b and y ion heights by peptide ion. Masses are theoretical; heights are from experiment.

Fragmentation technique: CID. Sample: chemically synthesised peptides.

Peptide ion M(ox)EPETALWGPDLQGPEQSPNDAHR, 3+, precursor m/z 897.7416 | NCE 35
(1208.070,100) [y22^2]
(859.398,35) [y16^2]
(952.438,26) [y17^2]
(974.429,10) [b8]
(1044.498,9) [y19^2]
(830.887,8) [y15^2]
(1008.980,8) [y18^2]
(1095.022,7) [y20^2]
(788.349,6) [b7]
(604.228,5) [b5]
(724.847,5) [y13^2]
(709.338,4) [y6]
(675.265,3) [b6]
(277.085,2) [b2]
(383.215,2) [y3]
(575.765,2) [y10^2]
(796.370,2) [y7]
(1031.450,2) [b9]
(1159.543,2) [y21^2]
(1259.053,2) [b23^2]
(1272.591,2) [y23^2]
(924.428,1) [y8]
(1243.530,1) [b11]
(1448.688,1) [y13]

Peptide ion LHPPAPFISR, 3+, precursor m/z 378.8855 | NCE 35
(310.182,100) [y5^2]
(516.293,45) [b5]
(307.176,25) [b6^2]
(437.253,15) [b8^2]
(522.303,15) [y4]
(442.753,14) [y8^2]
(262.151,11) [y2]
(175.119,7) [y1]
(251.150,7) [b2]
(619.356,7) [y5]
(223.132,5) [b4^2]
(258.650,5) [b5^2]
(375.235,5) [y3]
(445.256,3) [b4]
(760.414,3) [b7]
(188.121,2) [y3^2]
(261.655,2) [y4^2]
(511.283,1) [y9^2]

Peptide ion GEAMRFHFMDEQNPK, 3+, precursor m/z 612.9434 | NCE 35
(488.727,100) [b8^2]
(825.879,96) [y13^2]
(861.377,73) [y7]
(730.337,69) [y6]
(415.192,55) [b7^2]
(829.377,54) [b7]
(797.332,42) [b13^2]
(1008.445,35) [y8]
(554.247,23) [b9^2]
(676.282,19) [b11^2]
(504.726,15) [y8^2]
(740.311,15) [b12^2]
(790.361,14) [y12^2]
(545.250,12) [b5]
(486.267,11) [y4]
(244.166,10) [y2]
(692.318,8) [b6]
(724.841,8) [y11^2]
(573.256,7) [y9^2]
(646.790,5) [y10^2]
(976.446,5) [b8]
(358.208,4) [y3]
(187.071,3) [b2]
(258.108,3) [b3]
(615.310,3) [y5]
(308.158,2) [y5^2]
(431.192,2) [y7^2]
(845.859,2) [b14^2]
(1222.513,2) [b10]
(1107.486,1) [b9]

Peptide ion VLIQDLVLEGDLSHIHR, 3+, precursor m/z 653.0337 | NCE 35
(872.971,100) [y15^2]
(816.429,43) [y14^2]
(752.399,21) [y13^2]
(638.344,8) [y11^2]
(929.513,7) [y16^2]
(213.160,5) [b2]
(694.886,5) [y12^2]
(588.810,4) [y10^2]
(532.268,3) [y9^2]
(281.664,2) [y4^2]
(326.244,2) [b3]
(467.746,2) [y8^2]
(569.329,2) [b5]
(454.302,1) [b4]
(781.482,1) [b7]

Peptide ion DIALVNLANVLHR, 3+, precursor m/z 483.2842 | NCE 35
(610.367,100) [y11^2]
(574.849,11) [y10^2]
(229.118,10) [b2]
(518.307,6) [y9^2]
(300.155,3) [b3]
(413.239,2) [b4]
(468.772,2) [y8^2]

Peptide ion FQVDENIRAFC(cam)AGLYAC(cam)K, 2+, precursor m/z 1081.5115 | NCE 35
(836.900,100) [y14^2]
(1621.779,55) [b14]
(1784.842,40) [b15]
(1855.880,40) [b16]
(1220.606,39) [b10]
(1451.674,36) [b12]
(943.948,35) [y16^2]
(541.244,31) [y4]
(942.417,31) [y8]
(1316.624,31) [y11]
(1002.500,25) [b8]
(711.349,24) [y6]
(894.414,24) [y15^2]
(1380.636,21) [b11]
(782.387,20) [y7]
(1160.523,18) [y10]
(378.181,15) [y3]
(1508.695,15) [b13]
(1543.751,14) [y13]
(772.379,13) [y13^2]
(1007.977,11) [y17^2]
(1429.708,10) [y12]
(1672.793,10) [y14]
(1787.820,10) [y15]
(1073.537,9) [b9]
(654.328,8) [y5]
(846.399,8) [b7]
(1089.486,8) [y9]
(1886.889,7) [y16]
(307.143,6) [y2]
(754.851,5) [b13^2]
(811.393,5) [b14^2]
(928.443,5) [b16^2]
(892.925,4) [b15^2]
(490.230,3) [b4]
(619.272,3) [b5]
(715.358,3) [y12^2]
(733.315,3) [b6]
(375.203,2) [b3]
(537.272,2) [b9^2]
(690.822,2) [b11^2]
(726.340,2) [b12^2]

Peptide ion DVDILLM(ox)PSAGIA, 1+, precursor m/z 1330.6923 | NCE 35
(1241.645,100) [b12]
(816.417,61) [b7]
(515.282,29) [y6]
(1071.539,22) [b10]
(1128.561,17) [b11]
(662.318,12) [y7]
(775.402,6) [y8]
(888.486,5) [y9]
(669.382,4) [b6]
(1000.502,4) [b9]
(556.298,2) [b5]
(913.470,2) [b8]
(1001.570,2) [y10]
(1116.597,2) [y11]

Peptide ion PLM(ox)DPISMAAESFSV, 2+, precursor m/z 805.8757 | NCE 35
(972.453,100) [b9]
(1172.533,93) [b11]
(710.336,79) [y7]
(901.416,79) [b8]
(683.343,72) [b6]
(639.298,62) [y6]
(928.408,55) [y9]
(770.375,52) [b7]
(1043.490,48) [b10]
(1259.565,28) [b12]
(439.219,24) [y4]
(568.261,24) [y5]
(841.376,17) [y8]
(473.206,14) [b4]
(1406.633,14) [b13]
(352.187,7) [y3]
(1138.545,7) [y11]
(570.259,3) [b5]
(1253.572,3) [y12]

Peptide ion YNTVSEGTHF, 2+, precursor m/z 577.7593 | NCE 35
(677.289,100) [y6]
(495.220,76) [b9^2]
(877.405,63) [y8]
(278.114,51) [b2]
(776.357,32) [y7]
(461.214,29) [y4]
(478.230,26) [b4]
(379.161,25) [b3]
(590.257,11) [y5]
(439.206,9) [y8^2]
(989.432,9) [b9]
(303.145,6) [y2]
(404.193,6) [y3]
(166.086,5) [y1]
(565.262,5) [b5]
(694.304,5) [b6]
(388.682,4) [y7^2]
(991.448,4) [y9]
(295.632,2) [y5^2]
(751.326,2) [b7]
(852.373,2) [b8]
(339.148,1) [y6^2]

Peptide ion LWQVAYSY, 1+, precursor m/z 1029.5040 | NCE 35
(761.398,100) [b6]
(848.430,87) [b7]
(598.335,33) [b5]
(527.298,13) [b4]
(730.341,11) [y6]
(428.229,10) [b3]
(602.282,7) [y5]
(300.171,1) [b2]
(432.177,1) [y3]

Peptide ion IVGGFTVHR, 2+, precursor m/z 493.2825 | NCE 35
(773.405,100) [y7]
(387.206,66) [y7^2]
(436.741,42) [y8^2]
(327.203,19) [b4]
(512.294,15) [y4]
(213.160,14) [b2]
(474.271,11) [b5]
(411.246,9) [y3]
(659.362,8) [y5]
(312.178,7) [y2]
(716.384,6) [y6]
(811.446,5) [b8]
(270.181,4) [b3]
(358.696,4) [y6^2]
(406.227,4) [b8^2]
(872.474,4) [y8]
(175.119,3) [y1]
(674.387,3) [b7]
(330.185,2) [y5^2]
(575.319,2) [b6]

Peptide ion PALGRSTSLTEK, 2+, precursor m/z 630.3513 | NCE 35
(1113.590,100) [b11]
(883.500,72) [b9]
(984.547,56) [b10]
(377.203,33) [y3]
(546.306,28) [y10^2]
(557.299,22) [b11^2]
(582.336,20) [b6]
(276.155,17) [y2]
(492.777,17) [b10^2]
(770.416,17) [b8]
(577.319,15) [y5]
(765.399,15) [y7]
(495.304,13) [b5]
(683.383,13) [b7]
(1091.605,13) [y10]
(442.253,11) [b9^2]
(490.287,11) [y4]
(978.521,11) [y9]
(282.181,6) [b3]
(678.367,6) [y6]
(1162.643,6) [y11]
(385.711,4) [b8^2]
(342.195,2) [b7^2]
(489.764,2) [y9^2]
(921.500,2) [y8]

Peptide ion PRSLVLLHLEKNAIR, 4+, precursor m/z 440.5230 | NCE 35
(490.785,100) [y8^2]
(491.296,78) [b13^3]
(603.870,73) [y10^2]
(422.256,71) [y7^2]
(547.327,70) [y9^2]
(327.526,67) [y8^3]
(553.346,64) [b5]
(359.240,53) [y3]
(454.277,48) [b4]
(666.430,47) [b6]
(473.283,43) [y4]
(402.915,41) [y10^3]
(458.790,37) [b8^2]
(643.901,37) [b11^2]
(579.853,30) [b10^2]
(365.714,28) [y6^2]
(779.514,26) [b7]
(502.644,25) [y13^3]
(554.677,24) [y14^3]
(288.203,22) [y2]
(515.332,19) [b9^2]
(653.404,16) [y11^2]
(175.119,13) [y1]
(730.421,12) [y6]
(237.145,11) [y4^2]
(333.719,10) [b6^2]
(467.617,10) [b12^3]
(277.176,9) [b5^2]
(390.261,8) [b7^2]
(429.603,8) [b11^3]
(601.378,8) [y5]
(843.505,8) [y7]
(301.193,7) [y5^2]
(341.193,6) [b3]
(227.642,5) [b4^2]
(254.161,5) [b2]
(528.991,3) [b14^3]
(171.100,2) [b3^2]
(201.131,2) [y5^3]
(343.890,2) [b9^3]
(386.905,2) [b10^3]
(700.922,2) [b12^2]
(736.441,2) [b13^2]
(916.573,2) [b8]
(180.124,1) [y3^2]
(281.840,1) [y7^3]